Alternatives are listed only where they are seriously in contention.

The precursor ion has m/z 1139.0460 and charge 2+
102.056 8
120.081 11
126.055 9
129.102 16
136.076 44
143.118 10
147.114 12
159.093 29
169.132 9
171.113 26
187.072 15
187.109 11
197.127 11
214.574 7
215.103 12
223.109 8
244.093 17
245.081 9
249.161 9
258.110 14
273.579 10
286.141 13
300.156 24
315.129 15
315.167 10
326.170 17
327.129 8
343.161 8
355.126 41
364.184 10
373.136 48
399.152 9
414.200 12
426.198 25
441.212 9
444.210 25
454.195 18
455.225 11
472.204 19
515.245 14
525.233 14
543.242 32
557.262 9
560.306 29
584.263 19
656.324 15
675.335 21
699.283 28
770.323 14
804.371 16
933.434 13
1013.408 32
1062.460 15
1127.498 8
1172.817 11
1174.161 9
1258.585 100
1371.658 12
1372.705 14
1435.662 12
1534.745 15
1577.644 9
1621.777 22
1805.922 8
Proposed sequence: EGADVAISYLPVEEEDAQDVK
Certainty: 99%
Modified residues: none | Calculated monoisotopic mass: 2276.0696 Da | Mass error: +3.4 ppm | Intensity explained: 67% | Cleavages seen: 15 of 20 | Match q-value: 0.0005 | Measured neutral mass: 2276.077 Da | Residues the ladder does not order: E1-G2, P11-V12, A17-V20
Identified fragments: 102.056 -> a1; 129.102 -> y1-H2O; 136.076 -> Imm-Y; 143.118 -> int(VA-CO); 147.114 -> y1; 171.113 -> int(VA); 187.072 -> b2; 187.109 -> int(DV-CO); 215.103 -> int(DV); 244.093 -> int(QD); 258.110 -> b3; 286.141 -> int(ADV); 315.129 -> int(DAQ); 326.170 -> int(PVE); 343.161 -> int(QDV); 355.126 -> b4-H2O; 373.136 -> b4; 414.200 -> int(AQDV); 444.210 -> a5; 454.195 -> b5-H2O; 472.204 -> b5; 515.245 -> a6; 525.233 -> b6-H2O; 543.242 -> b6; 560.306 -> y5; 656.324 -> b7; 675.335 -> y6; 699.283 -> int(PVEEED); 804.371 -> y7; 933.434 -> y8; 1062.460 -> y9; 1258.585 -> y11; 1371.658 -> y12; 1534.745 -> y13; 1621.777 -> y14

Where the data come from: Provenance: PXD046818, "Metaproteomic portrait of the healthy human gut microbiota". Conditions of this sample: organism: human gut metagenome; material: feces; clinical group: healthy. Proteins were proteolysed with trypsin. Tandem mass spectra were obtained on orbitrap by means of HCD fragmentation.